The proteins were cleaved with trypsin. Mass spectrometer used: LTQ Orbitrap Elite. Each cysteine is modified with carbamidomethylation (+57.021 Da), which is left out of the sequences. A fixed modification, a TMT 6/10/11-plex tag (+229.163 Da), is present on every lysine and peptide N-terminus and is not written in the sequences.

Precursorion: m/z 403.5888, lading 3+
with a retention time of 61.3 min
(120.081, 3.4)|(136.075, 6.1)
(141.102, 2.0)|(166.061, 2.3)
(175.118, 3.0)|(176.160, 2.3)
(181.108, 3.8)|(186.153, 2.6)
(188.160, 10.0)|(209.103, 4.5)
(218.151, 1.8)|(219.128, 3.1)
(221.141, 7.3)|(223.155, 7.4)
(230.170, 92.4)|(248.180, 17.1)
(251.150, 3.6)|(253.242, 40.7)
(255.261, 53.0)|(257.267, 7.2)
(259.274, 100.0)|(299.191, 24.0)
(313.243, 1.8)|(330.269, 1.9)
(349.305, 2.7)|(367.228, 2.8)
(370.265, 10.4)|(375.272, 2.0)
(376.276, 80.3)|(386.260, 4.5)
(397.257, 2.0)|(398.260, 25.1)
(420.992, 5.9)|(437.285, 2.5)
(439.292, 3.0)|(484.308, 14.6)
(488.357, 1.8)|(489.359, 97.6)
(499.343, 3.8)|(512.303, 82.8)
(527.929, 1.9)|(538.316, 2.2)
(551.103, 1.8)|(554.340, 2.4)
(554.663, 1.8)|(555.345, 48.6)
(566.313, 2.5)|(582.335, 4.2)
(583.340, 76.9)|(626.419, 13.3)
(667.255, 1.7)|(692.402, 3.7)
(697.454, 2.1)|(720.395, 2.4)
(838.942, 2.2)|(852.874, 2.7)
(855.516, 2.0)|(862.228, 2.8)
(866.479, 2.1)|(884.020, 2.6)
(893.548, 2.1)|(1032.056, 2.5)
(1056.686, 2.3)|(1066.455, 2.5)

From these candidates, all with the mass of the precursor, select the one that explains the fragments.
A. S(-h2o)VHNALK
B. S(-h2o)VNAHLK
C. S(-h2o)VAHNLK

B fits best. Totals of matched b and y ions: 5 for A, 9 for B and 5 for C.

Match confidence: 0.90
Peaks accounted for: int AH-CO = 181.108, int AH = 209.103, int HL-CO = 223.155, whole tag = 230.170, int HL = 251.150, b(1) = 299.191, a(2) = 370.265, y(1) = 376.276, b(2) = 398.260, a(3) = 484.308, y(2) = 489.359, b(3) = 512.303, a(4) = 555.345, b(4)-NH3 = 566.313, b(4) = 583.340, y(3) = 626.419, a(5) = 692.402, y(4) = 697.454, b(5) = 720.395, y(6)-NH3 = 893.548